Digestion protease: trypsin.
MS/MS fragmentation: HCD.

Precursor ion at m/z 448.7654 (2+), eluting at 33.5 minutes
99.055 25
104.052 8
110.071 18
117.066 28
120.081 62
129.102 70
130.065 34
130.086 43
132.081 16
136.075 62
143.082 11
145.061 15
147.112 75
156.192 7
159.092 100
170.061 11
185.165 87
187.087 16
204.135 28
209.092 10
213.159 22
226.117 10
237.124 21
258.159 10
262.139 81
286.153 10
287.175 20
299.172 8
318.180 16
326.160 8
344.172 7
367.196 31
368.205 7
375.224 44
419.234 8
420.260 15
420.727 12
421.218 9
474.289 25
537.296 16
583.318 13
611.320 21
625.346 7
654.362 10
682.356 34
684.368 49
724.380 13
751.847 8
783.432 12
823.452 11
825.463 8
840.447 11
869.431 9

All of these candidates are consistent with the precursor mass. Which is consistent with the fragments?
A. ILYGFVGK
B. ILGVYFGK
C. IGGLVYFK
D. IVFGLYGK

Candidate D. A count of matched b and y ions gives 3 for A, 3 for B, 2 for C and 7 for D.

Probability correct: 99%
Labelled peaks: 120.081 imm F; 129.102 y1-H2O; 130.086 y1-NH3; 136.075 imm Y; 147.112 y1; 185.165 a2; 204.135 y2; 213.159 b2; 318.180 int FGL; 367.196 y3; 537.296 y5; 684.368 y6; 783.432 y7